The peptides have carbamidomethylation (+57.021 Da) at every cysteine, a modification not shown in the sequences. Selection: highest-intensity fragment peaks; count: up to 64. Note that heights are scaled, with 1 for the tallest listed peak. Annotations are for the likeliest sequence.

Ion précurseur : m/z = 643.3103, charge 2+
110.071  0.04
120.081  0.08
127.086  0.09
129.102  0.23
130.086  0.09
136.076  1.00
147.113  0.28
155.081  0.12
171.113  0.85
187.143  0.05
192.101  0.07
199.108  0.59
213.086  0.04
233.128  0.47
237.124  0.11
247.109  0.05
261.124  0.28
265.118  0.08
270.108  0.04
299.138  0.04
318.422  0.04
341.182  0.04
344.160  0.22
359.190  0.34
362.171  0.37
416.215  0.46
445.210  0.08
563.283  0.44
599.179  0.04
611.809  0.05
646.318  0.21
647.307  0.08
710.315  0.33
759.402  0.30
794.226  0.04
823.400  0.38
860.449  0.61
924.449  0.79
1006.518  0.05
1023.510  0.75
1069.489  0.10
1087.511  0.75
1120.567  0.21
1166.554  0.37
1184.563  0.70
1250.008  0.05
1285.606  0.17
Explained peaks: {"147.113": "y1", "359.190": "y3", "416.215": "y4", "563.283": "y5", "710.315": "y6", "823.400": "y7", "924.449": "y8", "1087.511": "y9", "1184.563": "y10", "199.108": "b2", "362.171": "b3", "129.102": "y1-H2O", "130.086": "y1-NH3", "341.182": "y3-H2O", "646.318": "y6-CH4SO", "759.402": "y7-CH4SO", "860.449": "y8-CH4SO", "1023.510": "y9-CH4SO", "1120.567": "y10-CH4SO", "1166.554": "y10-H2O", "344.160": "b3-H2O", "445.210": "b4-H2O", "171.113": "a2", "1285.606": "p", "127.086": "GP-CO internal", "155.081": "GP internal", "213.086": "PD internal", "233.128": "PY-CO internal", "237.124": "YT-CO internal", "247.109": "YT-H2O internal", "261.124": "PY internal", "265.118": "YT internal", "270.108": "GPD internal", "120.081": "F immonium", "136.076": "Y immonium"}
Proposed peptide: TPYTIM[Oxidation]FGPDK (0.99)
PTMs: oxidation on M6
Elemental formula: C59H88N12O18S
Precursor mass error: +0.0 ppm
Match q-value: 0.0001

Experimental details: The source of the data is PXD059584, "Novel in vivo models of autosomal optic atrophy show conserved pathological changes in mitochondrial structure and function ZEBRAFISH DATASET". Species sampled: Danio rerio. Sample details: material: larval heads. Peptides were produced with trypsin as the protease. Tandem mass spectra were obtained on Q Exactive. Where isotope peaks gave a fragment's charge, it was converted to its singly charged m/z.